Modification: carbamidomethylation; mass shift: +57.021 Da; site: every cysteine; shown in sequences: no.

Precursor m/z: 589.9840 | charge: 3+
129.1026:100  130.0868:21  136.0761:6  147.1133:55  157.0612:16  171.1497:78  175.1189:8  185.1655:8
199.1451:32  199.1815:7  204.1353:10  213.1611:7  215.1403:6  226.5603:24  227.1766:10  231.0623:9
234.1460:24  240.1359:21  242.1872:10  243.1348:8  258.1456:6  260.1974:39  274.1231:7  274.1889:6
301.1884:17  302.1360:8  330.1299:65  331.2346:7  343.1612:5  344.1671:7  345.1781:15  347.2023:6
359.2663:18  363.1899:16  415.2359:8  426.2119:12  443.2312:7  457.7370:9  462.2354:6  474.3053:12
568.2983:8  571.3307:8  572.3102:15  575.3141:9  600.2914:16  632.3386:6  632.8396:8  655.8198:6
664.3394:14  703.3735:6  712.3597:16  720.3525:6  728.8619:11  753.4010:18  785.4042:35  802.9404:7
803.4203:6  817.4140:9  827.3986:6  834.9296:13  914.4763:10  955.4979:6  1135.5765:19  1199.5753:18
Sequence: VVIEKPM(ox)KDHEDALK (0.99)
PTMs: oxidation on M7 | Chemical formula: C77H130N20O25S | Theoretical neutral mass: 1766.9237 Da | Precursor mass error: +3.7 ppm | Intensity explained: 53% | Protein match: Acetate kinase (ackA, H9UAT5) | Protein's organism: Fervidobacterium pennivorans | Residues whose order the peaks leave open: P6-K8, H10-D12
Fragment annotation: 129.1026: y1-H2O | 130.0868: y1-NH3 | 147.1133: y1 | 171.1497: a2 | 199.1451: b2 | 242.1872: y2-H2O | 260.1974: y2 | 331.2346: y3 | 600.2914: y10^2+ | 632.3386: y11-CH4SO^2+ | 632.8396: y11-CH4SO^2+ iso1 | 655.8198: y11-NH3^2+ | 664.3394: y11^2+ | 712.3597: y6 | 720.3525: y12-NH3^2+ | 728.8619: y12^2+ | 753.4010: y13-CH4SO^2+ | 785.4042: y13^2+ | 802.9404: y14-CH4SO^2+ | 827.3986: y7 | 834.9296: y14^2+ | 1135.5765: y10-CH4SO | 1199.5753: y10

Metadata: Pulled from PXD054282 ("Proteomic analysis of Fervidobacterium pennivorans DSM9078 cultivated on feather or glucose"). Sample species: Fervidobacterium pennivorans DSM 9078. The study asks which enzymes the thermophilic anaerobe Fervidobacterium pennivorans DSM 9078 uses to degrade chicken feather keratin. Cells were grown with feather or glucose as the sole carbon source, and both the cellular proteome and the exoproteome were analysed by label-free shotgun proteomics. Recorded for this sample: strain: DSM 9078; genome: CP003260. Enzyme used for proteolysis: trypsin. MS used: Orbitrap Exploris 480.